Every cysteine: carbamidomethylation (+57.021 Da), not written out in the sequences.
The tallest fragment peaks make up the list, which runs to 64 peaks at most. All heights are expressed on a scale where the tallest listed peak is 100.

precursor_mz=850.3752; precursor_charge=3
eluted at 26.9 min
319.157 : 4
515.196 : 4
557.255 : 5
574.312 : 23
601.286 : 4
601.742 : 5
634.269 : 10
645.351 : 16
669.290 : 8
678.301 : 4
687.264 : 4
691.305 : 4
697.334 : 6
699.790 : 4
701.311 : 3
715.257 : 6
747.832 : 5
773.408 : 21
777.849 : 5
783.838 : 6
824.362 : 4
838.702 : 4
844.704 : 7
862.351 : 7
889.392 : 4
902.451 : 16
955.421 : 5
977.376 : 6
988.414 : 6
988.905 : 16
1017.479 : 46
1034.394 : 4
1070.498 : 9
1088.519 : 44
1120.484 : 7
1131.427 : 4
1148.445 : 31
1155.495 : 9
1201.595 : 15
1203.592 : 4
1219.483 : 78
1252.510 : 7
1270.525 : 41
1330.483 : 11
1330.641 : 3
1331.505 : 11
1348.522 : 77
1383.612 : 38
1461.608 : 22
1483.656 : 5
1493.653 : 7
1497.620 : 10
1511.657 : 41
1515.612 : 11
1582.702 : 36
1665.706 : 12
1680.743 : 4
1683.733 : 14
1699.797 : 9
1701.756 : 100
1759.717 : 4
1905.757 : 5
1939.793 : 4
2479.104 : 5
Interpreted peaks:
m/z 574.31: y6
m/z 645.35: y7
m/z 773.41: y8
m/z 902.45: y9
m/z 1017.48: y10
m/z 1088.52: y11
m/z 1201.60: y12
m/z 1330.64: y13
m/z 634.27: b6
m/z 862.35: b9
m/z 977.38: b10
m/z 1034.39: b11
m/z 1148.45: b12
m/z 1219.48: b13
m/z 1348.52: b14
m/z 1461.61: b15
m/z 988.41: b20++
m/z 1070.50: y11-H2O
m/z 1131.43: b12-NH3
m/z 1331.51: b14-NH3
m/z 1515.61: b16-NH3
m/z 844.70: prec-NH3+++
Peptide call: (pyro)-QAAHGWGGNDGNAELADEQAGDAIAK (0.99)
Modified residues: cyclisation to pyroglutamate on the N-terminus; Chemical formula: C106H157N33O41; Precursor mass error: -6.9 ppm; Share of listed intensity explained: 49%; Protein: Hyaluronan/mRNA-binding protein domain-containing protein (PDIGIT_LOCUS6114, A0A9W4XIP1); Order not shown by the fragments: Q1-W6, G7-N9, G21-K26

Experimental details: Origin (species): Periconia digitata. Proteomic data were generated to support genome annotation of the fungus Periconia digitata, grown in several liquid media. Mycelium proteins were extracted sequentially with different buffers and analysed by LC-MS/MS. Mycelium ground in liquid nitrogen, sequential Tris/NaCl/urea/guanidine extraction, reduction, alkylation, trypsin digestion, C18 cleanup; nanoUHPLC timsTOF Pro PASEF DDA, Aurora C18 column, 57 min gradient. Sample conditions: strain: Y3 (CNCM I-4278); material: mycelium. The digestion used trypsin. Data acquired on timsTOF Pro.